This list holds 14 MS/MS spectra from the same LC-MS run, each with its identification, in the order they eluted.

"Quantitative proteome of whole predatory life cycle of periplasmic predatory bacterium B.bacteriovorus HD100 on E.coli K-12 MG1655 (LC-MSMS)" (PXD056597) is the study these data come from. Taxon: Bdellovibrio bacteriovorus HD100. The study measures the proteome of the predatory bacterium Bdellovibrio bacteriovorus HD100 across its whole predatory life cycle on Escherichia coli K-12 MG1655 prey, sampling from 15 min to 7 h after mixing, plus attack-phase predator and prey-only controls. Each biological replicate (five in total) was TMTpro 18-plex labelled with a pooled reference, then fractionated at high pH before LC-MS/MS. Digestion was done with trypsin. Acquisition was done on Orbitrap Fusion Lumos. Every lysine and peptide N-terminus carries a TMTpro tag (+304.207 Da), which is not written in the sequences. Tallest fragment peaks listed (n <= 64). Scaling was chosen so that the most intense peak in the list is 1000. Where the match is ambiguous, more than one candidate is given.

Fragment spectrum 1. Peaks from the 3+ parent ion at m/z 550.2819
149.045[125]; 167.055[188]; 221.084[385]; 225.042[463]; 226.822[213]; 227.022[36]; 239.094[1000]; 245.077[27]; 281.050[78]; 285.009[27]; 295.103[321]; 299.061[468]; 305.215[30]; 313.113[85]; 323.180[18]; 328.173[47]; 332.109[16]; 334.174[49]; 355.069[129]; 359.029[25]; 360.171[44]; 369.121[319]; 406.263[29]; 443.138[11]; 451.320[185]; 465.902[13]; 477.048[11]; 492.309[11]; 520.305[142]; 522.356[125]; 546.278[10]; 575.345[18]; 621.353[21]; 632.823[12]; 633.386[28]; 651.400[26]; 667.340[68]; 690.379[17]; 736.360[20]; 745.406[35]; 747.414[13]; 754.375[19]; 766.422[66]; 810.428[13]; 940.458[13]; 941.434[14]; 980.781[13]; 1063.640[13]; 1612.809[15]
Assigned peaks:
m/z 451.320: y1
m/z 522.356: y2
m/z 651.400: y3
m/z 766.422: y4
m/z 328.173: y6^3
m/z 406.263: b1
m/z 520.305: b2
m/z 667.340: b3
m/z 754.375: b4
m/z 633.386: y3-H2O
m/z 690.379: b4-CH4SO
m/z 736.360: b4-H2O
m/z 492.309: a2
m/z 305.215: cleaved tag
First choice: TNM[Oxidation]SEDEAK
How sure: 90%
Next best: none
Mods: oxidation on M3
Calculated mass: 1647.8271 Da
Backbone bonds with an ion: 8 of 8
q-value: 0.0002
Protein's organism: Bdellovibrio bacteriovorus
Neutral mass: 1647.824 Da

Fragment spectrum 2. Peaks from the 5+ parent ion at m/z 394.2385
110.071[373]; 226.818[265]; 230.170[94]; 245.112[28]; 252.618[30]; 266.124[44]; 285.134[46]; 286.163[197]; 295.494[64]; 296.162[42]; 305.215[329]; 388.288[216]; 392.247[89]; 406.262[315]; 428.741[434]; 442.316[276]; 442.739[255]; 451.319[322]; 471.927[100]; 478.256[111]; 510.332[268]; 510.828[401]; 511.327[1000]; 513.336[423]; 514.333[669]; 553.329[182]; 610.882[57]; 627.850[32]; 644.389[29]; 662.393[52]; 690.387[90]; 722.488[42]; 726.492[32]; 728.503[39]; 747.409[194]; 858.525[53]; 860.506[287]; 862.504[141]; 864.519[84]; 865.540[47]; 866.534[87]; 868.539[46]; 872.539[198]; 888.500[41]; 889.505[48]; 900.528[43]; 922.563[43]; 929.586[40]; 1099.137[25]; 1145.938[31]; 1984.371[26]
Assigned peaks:
m/z 451.319: y1
m/z 442.316: y2^2
m/z 610.882: y5^2
m/z 406.262: b1
m/z 553.329: b2
m/z 690.387: b3
m/z 747.409: b4
m/z 442.739: b5^2
m/z 295.494: b5^3
m/z 478.256: b6^2
m/z 662.393: a3
m/z 266.124: internal GHA
m/z 110.071: immonium H
m/z 305.215: cleaved tag
First choice: TFHGHAEKK
How sure: 99%
Next best: none
Mods: only the fixed ones
Calculated mass: 1966.1570 Da
Backbone bonds with an ion: 8 of 8
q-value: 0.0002
Protein's organism: Bdellovibrio bacteriovorus
Neutral mass: 1966.156 Da

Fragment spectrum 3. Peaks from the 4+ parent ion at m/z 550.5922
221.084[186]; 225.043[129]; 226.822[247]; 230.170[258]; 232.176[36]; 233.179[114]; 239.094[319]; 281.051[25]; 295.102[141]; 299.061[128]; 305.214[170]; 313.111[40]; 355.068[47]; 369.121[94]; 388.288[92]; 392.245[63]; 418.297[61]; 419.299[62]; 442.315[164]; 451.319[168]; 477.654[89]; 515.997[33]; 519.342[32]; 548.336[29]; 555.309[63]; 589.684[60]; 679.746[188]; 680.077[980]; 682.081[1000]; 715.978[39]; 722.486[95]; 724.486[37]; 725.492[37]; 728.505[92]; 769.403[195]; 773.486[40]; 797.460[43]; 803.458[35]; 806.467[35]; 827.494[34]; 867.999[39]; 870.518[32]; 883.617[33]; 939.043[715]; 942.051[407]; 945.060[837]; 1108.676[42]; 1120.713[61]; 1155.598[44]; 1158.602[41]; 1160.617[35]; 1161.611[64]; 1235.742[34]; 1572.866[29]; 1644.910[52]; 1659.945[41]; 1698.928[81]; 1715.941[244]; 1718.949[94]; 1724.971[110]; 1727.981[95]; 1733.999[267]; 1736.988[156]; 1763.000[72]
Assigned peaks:
m/z 451.319: y1
m/z 883.617: y2
m/z 442.315: y2^2
m/z 715.978: y4^2
m/z 477.654: y4^3
m/z 773.486: y5^2
m/z 515.997: y5^3
m/z 392.245: b1
m/z 555.309: b2
m/z 769.403: b4
m/z 305.214: cleaved tag
First choice: SYVDKDKK
How sure: 90%
Next best: none
Mods: only the fixed ones
Calculated mass: 2198.3417 Da
Backbone bonds with an ion: 6 of 7
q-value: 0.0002
Protein's organism: Bdellovibrio bacteriovorus
Neutral mass: 2198.340 Da

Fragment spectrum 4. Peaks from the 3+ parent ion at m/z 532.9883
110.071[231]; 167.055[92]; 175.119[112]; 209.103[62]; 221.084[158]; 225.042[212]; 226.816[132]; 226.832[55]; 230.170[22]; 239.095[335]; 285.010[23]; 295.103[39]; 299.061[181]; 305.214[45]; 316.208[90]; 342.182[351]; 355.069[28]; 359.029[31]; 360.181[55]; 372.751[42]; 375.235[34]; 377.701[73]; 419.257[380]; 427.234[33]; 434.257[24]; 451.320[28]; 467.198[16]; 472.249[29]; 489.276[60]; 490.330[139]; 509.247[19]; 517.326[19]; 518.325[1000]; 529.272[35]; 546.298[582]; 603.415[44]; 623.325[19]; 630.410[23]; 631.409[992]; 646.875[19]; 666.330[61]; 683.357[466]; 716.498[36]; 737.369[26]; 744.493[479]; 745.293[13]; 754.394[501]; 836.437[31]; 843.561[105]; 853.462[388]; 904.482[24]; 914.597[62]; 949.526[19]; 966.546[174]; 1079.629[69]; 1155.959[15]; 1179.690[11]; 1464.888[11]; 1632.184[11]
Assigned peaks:
m/z 175.119: y1
m/z 375.235: y3
m/z 489.276: y4
m/z 546.298: y5
m/z 683.357: y6
m/z 342.182: y6^2
m/z 754.394: y7
m/z 377.701: y7^2
m/z 853.462: y8
m/z 427.234: y8^2
m/z 966.546: y9
m/z 1079.629: y10
m/z 419.257: b1
m/z 518.325: b2
m/z 631.409: b3
m/z 744.493: b4
m/z 843.561: b5
m/z 914.597: b6
m/z 472.249: y4-NH3
m/z 529.272: y5-NH3
m/z 666.330: y6-NH3
m/z 737.369: y7-NH3
m/z 836.437: y8-NH3
m/z 949.526: y9-NH3
m/z 517.326: b7-H2O^2
m/z 490.330: a2
m/z 603.415: a3
m/z 716.498: a4
m/z 209.103: internal AH
m/z 110.071: immonium H
m/z 305.214: cleaved tag
First choice: NVLIVAHGNSLR
How sure: 99%
Next best: none
Mods: only the fixed ones
Calculated mass: 1595.9432 Da
Backbone bonds with an ion: 10 of 11
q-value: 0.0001
Protein's organism: Bdellovibrio bacteriovorus
Neutral mass: 1595.943 Da

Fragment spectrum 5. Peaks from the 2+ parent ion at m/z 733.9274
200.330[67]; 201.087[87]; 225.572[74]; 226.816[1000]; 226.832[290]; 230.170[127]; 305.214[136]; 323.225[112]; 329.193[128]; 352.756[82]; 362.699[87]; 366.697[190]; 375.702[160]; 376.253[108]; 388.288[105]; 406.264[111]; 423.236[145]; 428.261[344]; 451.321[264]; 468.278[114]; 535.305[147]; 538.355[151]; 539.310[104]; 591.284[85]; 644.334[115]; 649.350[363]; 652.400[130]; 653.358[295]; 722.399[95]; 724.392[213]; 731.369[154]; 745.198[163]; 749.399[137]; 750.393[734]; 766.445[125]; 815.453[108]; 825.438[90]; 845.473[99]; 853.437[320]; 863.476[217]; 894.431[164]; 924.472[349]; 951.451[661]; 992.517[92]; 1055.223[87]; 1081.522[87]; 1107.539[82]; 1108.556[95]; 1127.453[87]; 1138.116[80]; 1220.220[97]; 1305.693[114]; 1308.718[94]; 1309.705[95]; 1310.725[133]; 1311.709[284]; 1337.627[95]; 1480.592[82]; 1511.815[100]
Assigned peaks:
m/z 451.321: y1
m/z 538.355: y2
m/z 815.453: y4
m/z 468.278: b1
m/z 539.310: b2
m/z 652.400: b3
m/z 766.445: b4
m/z 305.214: cleaved tag
First choice: YAINYSK
How sure: 90%
Next best: none
Mods: only the fixed ones
Calculated mass: 1465.8426 Da
Backbone bonds with an ion: 6 of 6
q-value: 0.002
Protein's organism: Bdellovibrio bacteriovorus
Neutral mass: 1465.840 Da
Likely interfering peptide: TENTIETGVGYSTDVGPR, charge 3, m/z 734.04; its peaks: y3 329.193, y4 428.261, b2 535.305, y6 644.334, b3 649.350, y7 731.369, b4 750.393, b5 863.476, y8 894.431, y9 951.451, b6 992.517, y11 1107.539, y13 1337.627

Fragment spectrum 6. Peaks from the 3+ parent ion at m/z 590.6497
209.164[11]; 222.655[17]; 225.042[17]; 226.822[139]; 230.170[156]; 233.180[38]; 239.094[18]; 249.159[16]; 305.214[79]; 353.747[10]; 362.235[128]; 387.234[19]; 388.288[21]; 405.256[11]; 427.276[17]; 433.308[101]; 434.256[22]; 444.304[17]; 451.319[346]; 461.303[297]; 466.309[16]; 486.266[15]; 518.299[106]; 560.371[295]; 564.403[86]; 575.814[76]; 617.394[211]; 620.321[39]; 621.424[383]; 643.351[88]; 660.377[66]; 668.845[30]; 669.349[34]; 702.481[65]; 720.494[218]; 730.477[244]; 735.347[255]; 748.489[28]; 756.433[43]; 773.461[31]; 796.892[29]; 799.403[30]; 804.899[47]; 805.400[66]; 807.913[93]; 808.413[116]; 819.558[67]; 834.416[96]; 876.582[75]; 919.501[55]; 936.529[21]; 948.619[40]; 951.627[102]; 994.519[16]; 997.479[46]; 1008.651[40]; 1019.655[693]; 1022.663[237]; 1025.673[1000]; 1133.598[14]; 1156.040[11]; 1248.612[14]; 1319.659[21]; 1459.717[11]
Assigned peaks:
m/z 444.304: y3
m/z 222.655: y3^2
m/z 660.377: y5
m/z 773.461: y6
m/z 387.234: y6^2
m/z 936.529: y7
m/z 518.299: y8^2
m/z 575.814: y9^2
m/z 668.845: y11^2
m/z 434.256: b1
m/z 620.321: b3
m/z 735.347: b4
m/z 834.416: b5
m/z 997.479: b6
m/z 427.276: y3-NH3
m/z 643.351: y5-NH3
m/z 756.433: y6-NH3
m/z 919.501: y7-NH3
m/z 1133.598: y9-NH3
m/z 1248.612: y10-NH3
m/z 1319.659: y11-NH3
m/z 305.214: cleaved tag
m/z 669.349: y11^2+i
First choice: EADDVYISELRR
How sure: 99%
Next best: none
Mods: only the fixed ones
Calculated mass: 1768.9280 Da
Backbone bonds with an ion: 7 of 11
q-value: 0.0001
Protein's organism: Bdellovibrio bacteriovorus
Neutral mass: 1768.927 Da

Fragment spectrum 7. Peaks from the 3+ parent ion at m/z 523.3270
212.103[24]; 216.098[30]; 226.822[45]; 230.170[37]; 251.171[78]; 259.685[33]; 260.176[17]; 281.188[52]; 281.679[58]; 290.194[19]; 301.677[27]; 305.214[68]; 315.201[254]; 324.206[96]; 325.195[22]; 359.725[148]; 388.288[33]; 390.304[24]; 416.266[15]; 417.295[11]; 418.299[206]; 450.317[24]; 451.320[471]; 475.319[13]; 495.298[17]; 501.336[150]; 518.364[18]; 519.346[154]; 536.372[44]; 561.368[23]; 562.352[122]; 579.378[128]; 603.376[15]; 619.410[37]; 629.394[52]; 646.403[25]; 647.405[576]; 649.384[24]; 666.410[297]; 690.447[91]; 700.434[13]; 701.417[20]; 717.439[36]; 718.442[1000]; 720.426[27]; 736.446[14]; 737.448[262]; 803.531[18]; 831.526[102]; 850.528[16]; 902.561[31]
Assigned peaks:
m/z 451.320: y1
m/z 579.378: y2
m/z 290.194: y2^2
m/z 666.410: y3
m/z 737.448: y4
m/z 850.528: y5
m/z 418.299: b1
m/z 519.346: b2
m/z 647.405: b3
m/z 718.442: b4
m/z 831.526: b5
m/z 902.561: b6
m/z 561.368: y2-H2O
m/z 562.352: y2-NH3
m/z 281.679: y2-NH3^2
m/z 649.384: y3-NH3
m/z 325.195: y3-NH3^2
m/z 720.426: y4-NH3
m/z 501.336: b2-H2O
m/z 629.394: b3-H2O
m/z 700.434: b4-H2O
m/z 701.417: b4-NH3
m/z 390.304: a1
m/z 619.410: a3
m/z 690.447: a4
m/z 803.531: a5
m/z 216.098: internal SQ
m/z 305.214: cleaved tag
First choice: LTQAIASQK
How sure: 99%
Next best: none
Mods: only the fixed ones
Calculated mass: 1566.9590 Da
Backbone bonds with an ion: 8 of 8
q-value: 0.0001
Protein's organism: Bdellovibrio bacteriovorus
Neutral mass: 1566.959 Da

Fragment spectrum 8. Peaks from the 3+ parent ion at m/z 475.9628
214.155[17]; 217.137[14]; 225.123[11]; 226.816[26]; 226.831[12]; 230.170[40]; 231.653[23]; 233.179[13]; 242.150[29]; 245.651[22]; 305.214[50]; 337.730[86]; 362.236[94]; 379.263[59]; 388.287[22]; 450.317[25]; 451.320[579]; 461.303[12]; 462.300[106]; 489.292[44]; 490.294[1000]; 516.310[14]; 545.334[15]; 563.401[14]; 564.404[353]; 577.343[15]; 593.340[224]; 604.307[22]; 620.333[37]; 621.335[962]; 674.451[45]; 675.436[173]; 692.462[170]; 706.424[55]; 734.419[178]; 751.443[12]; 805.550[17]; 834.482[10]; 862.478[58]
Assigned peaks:
m/z 451.320: y1
m/z 564.404: y2
m/z 692.462: y3
m/z 805.550: y4
m/z 362.236: b1
m/z 490.294: b2
m/z 621.335: b3
m/z 734.419: b4
m/z 862.478: b5
m/z 674.451: y3-H2O
m/z 675.436: y3-NH3
m/z 604.307: b3-NH3
m/z 462.300: a2
m/z 593.340: a3
m/z 706.424: a4
m/z 834.482: a5
m/z 214.155: internal IQ-CO
m/z 242.150: internal IQ
m/z 305.214: cleaved tag
First choice: GQMIQLK
How sure: 99%
Next best: none
Mods: only the fixed ones
Calculated mass: 1424.8671 Da
Backbone bonds with an ion: 6 of 6
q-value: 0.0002
Protein's organism: Bdellovibrio bacteriovorus
Neutral mass: 1424.867 Da

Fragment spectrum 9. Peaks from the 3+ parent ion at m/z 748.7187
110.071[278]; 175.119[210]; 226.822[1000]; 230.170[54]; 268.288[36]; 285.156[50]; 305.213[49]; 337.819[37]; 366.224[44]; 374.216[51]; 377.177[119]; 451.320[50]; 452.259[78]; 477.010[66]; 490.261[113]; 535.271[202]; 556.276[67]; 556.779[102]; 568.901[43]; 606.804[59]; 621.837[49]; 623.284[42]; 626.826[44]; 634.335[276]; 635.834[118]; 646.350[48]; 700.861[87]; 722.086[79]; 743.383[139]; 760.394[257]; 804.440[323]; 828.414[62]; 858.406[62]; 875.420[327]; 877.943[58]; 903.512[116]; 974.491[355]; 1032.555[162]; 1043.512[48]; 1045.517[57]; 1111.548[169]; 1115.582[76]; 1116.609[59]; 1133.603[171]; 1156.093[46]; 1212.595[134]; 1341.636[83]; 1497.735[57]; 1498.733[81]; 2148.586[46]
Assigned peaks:
m/z 175.119: y1
m/z 377.177: y3
m/z 490.261: y4
m/z 646.350: y6
m/z 760.394: y7
m/z 875.420: y8
m/z 974.491: y9
m/z 1111.548: y10
m/z 556.276: y10^2
m/z 1212.595: y11
m/z 606.804: y11^2
m/z 1341.636: y12
m/z 1497.735: y14
m/z 535.271: b2
m/z 634.335: b3
m/z 804.440: b5
m/z 903.512: b6
m/z 1032.555: b7
m/z 1133.603: b8
m/z 635.834: b9^2
m/z 828.414: b13^2
m/z 877.943: b14^2
m/z 1115.582: b8-H2O
m/z 626.826: b9-H2O^2
m/z 110.071: immonium H
m/z 305.213: cleaved tag
m/z 1498.733: y14+i
First choice: DDVLGVETHVDNGVISDR
How sure: 99%
Next best: none
Mods: only the fixed ones
Calculated mass: 2243.1354 Da
Backbone bonds with an ion: 15 of 17
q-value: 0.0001
Protein's organism: Bdellovibrio bacteriovorus
Neutral mass: 2243.134 Da

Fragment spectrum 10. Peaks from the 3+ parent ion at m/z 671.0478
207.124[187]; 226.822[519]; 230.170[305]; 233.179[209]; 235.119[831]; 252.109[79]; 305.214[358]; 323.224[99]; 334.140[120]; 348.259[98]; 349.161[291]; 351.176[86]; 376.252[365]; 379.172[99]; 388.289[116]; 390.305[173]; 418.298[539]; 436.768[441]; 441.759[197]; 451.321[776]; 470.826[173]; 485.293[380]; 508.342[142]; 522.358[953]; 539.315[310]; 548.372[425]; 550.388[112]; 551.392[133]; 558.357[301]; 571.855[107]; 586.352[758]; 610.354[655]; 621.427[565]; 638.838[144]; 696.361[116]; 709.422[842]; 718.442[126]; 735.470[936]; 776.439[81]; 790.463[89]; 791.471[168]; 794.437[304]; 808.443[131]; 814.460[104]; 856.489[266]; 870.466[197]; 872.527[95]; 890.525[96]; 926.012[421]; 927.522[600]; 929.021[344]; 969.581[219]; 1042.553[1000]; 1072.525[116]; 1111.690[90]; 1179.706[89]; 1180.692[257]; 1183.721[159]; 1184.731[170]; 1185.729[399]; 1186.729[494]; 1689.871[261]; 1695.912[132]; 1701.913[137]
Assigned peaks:
m/z 451.321: y1
m/z 522.358: y2
m/z 621.427: y3
m/z 735.470: y4
m/z 872.527: y5
m/z 436.768: y5^2
m/z 969.581: y6
m/z 485.293: y6^2
m/z 376.252: b1
m/z 539.315: b2
m/z 610.354: b3
m/z 709.422: b4
m/z 856.489: b5
m/z 927.522: b6
m/z 1042.553: b7
m/z 638.838: b9^2
m/z 718.442: y4-NH3
m/z 348.259: a1
m/z 207.124: internal PH-CO
m/z 235.119: internal PH
m/z 252.109: internal HN
m/z 334.140: internal FAD
m/z 349.161: internal PHN
m/z 351.176: internal HNV
m/z 305.214: cleaved tag
First choice: AYAVFADPHNVAK
How sure: 99%
Next best: none
Mods: only the fixed ones
Calculated mass: 2010.1184 Da
Backbone bonds with an ion: 12 of 12
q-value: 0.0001
Protein's organism: Bdellovibrio bacteriovorus
Neutral mass: 2010.122 Da

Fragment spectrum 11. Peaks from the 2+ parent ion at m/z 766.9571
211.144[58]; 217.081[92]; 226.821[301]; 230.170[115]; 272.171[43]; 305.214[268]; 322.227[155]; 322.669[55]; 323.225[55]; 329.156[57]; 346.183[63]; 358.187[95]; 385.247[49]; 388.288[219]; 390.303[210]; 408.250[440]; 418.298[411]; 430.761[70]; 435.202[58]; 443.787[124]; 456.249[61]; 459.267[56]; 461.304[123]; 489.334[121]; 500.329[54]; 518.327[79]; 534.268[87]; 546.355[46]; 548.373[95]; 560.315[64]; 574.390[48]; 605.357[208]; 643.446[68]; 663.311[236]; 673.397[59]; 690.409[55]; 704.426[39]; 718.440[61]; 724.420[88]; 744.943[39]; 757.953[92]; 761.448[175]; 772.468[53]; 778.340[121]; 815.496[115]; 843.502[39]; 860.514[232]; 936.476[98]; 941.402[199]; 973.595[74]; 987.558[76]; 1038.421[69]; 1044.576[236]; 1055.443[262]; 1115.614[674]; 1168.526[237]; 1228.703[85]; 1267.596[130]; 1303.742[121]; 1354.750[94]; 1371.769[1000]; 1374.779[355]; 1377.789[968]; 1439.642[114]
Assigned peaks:
m/z 346.183: y4
m/z 459.267: y5
m/z 560.315: y6
m/z 673.397: y7
m/z 772.468: y8
m/z 843.502: y9
m/z 987.558: y11
m/z 1044.576: y12
m/z 1115.614: y13
m/z 418.298: b1
m/z 489.334: b2
m/z 546.355: b3
m/z 690.409: b5
m/z 761.448: b6
m/z 860.514: b7
m/z 973.595: b8
m/z 329.156: y4-NH3
m/z 390.303: a1
m/z 757.953: prec-H2O^2
m/z 385.247: internal AVIT
m/z 305.214: cleaved tag
First choice: IAGGSAVITLGGGR
How sure: 99%
Next best: none
Mods: only the fixed ones
Calculated mass: 1531.9007 Da
Backbone bonds with an ion: 9 of 13
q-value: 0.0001
Protein's organism: Bdellovibrio bacteriovorus
Neutral mass: 1531.900 Da

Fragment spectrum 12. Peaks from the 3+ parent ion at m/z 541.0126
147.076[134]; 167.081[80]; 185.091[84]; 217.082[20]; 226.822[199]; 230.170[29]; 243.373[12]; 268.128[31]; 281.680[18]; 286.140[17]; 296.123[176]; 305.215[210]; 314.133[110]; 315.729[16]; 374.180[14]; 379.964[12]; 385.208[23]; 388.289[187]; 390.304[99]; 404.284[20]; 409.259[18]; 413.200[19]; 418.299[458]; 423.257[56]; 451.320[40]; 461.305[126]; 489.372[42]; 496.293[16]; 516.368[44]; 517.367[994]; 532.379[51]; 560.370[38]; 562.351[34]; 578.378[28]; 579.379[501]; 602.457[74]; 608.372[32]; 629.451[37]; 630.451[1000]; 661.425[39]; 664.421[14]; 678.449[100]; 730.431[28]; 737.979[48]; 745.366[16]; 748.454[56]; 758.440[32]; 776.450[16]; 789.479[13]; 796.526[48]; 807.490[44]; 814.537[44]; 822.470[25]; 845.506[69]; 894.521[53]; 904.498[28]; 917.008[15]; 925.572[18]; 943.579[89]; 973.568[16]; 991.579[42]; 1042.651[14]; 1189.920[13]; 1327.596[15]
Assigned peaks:
m/z 147.076: y1
m/z 579.379: y2
m/z 678.449: y3
m/z 807.490: y4
m/z 894.521: y5
m/z 991.579: y6
m/z 496.293: y6^2
m/z 418.299: b1
m/z 517.367: b2
m/z 630.451: b3
m/z 814.537: b5
m/z 943.579: b6
m/z 1042.651: b7
m/z 737.979: b8^2
m/z 562.351: y2-NH3
m/z 281.680: y2-NH3^2
m/z 661.425: y3-NH3
m/z 789.479: y4-H2O
m/z 973.568: y6-H2O
m/z 796.526: b5-H2O
m/z 925.572: b6-H2O
m/z 390.304: a1
m/z 489.372: a2
m/z 602.457: a3
m/z 167.081: internal PS-H2O
m/z 185.091: internal PS
m/z 217.082: internal SE
m/z 296.123: internal PSE-H2O
m/z 314.133: internal PSE
m/z 532.379: internal VK
m/z 748.454: internal SEVK
m/z 845.506: internal PSEVK
m/z 305.215: cleaved tag
First choice: IVIPSEVKQ
How sure: 99%
Next best: none
Mods: only the fixed ones
Calculated mass: 1620.0107 Da
Backbone bonds with an ion: 8 of 8
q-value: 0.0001
Protein's organism: Bdellovibrio bacteriovorus
Neutral mass: 1620.016 Da

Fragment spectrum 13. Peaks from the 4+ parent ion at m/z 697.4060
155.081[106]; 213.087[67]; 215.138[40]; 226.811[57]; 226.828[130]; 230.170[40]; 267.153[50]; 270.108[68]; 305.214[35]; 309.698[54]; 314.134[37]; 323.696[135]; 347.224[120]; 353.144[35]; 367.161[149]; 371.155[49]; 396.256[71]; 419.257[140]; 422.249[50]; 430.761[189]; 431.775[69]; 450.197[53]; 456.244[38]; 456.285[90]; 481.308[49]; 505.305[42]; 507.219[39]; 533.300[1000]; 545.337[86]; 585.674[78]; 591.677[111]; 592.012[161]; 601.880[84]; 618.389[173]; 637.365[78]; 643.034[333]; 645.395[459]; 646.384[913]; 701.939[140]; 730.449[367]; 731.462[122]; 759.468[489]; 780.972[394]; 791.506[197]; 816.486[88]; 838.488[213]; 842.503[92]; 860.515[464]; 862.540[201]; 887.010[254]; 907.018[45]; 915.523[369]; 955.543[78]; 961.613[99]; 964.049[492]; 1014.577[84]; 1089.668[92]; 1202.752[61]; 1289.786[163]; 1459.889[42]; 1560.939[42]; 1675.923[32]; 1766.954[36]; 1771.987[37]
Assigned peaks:
m/z 791.506: y4
m/z 396.256: y4^2
m/z 862.540: y5
m/z 431.775: y5^2
m/z 961.613: y6
m/z 481.308: y6^2
m/z 1089.668: y7
m/z 545.337: y7^2
m/z 1202.752: y8
m/z 601.880: y8^2
m/z 1289.786: y9
m/z 645.395: y9^2
m/z 701.939: y10^2
m/z 1459.889: y11
m/z 730.449: y11^2
m/z 1560.939: y12
m/z 780.972: y12^2
m/z 838.488: y13^2
m/z 887.010: y14^2
m/z 591.677: y14^3
m/z 915.523: y15^2
m/z 964.049: y16^2
m/z 643.034: y16^3
m/z 419.257: b1
m/z 533.300: b2
m/z 646.384: b3
m/z 759.468: b4
m/z 860.515: b5
m/z 907.018: y15-NH3^2
m/z 955.543: y16-NH3^2
m/z 842.503: b5-H2O
m/z 505.305: a2
m/z 618.389: a3
m/z 155.081: internal PG
m/z 213.087: internal PD
m/z 215.138: internal LT
m/z 270.108: internal GPD
m/z 314.134: internal PDT
m/z 367.161: internal PGPD
m/z 371.155: internal GPDT
m/z 305.214: cleaved tag
m/z 592.012: y14^3+i
First choice: NNLLTPGPDTGISLQVAPSKR
How sure: 99%
Next best: none
Mods: only the fixed ones
Calculated mass: 2785.5947 Da
Backbone bonds with an ion: 17 of 20
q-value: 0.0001
Protein's organism: Bdellovibrio bacteriovorus
Neutral mass: 2785.595 Da

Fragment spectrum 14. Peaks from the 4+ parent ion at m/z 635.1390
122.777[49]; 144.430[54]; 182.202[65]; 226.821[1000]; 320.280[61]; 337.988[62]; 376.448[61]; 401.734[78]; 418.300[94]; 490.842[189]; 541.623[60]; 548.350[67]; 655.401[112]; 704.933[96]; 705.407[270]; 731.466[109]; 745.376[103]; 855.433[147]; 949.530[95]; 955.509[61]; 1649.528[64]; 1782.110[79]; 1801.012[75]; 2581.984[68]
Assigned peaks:
m/z 490.842: y3^2
m/z 548.350: y4^2
m/z 655.401: y6^2
m/z 704.933: y7^2
m/z 418.300: b1
m/z 731.466: b4
First choice: LLEALEGVVDVDPKK
How sure: 90%
Next best: none
Mods: only the fixed ones
Calculated mass: 2536.5298 Da
Backbone bonds with an ion: 6 of 14
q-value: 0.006
Protein's organism: Bdellovibrio bacteriovorus
Neutral mass: 2536.527 Da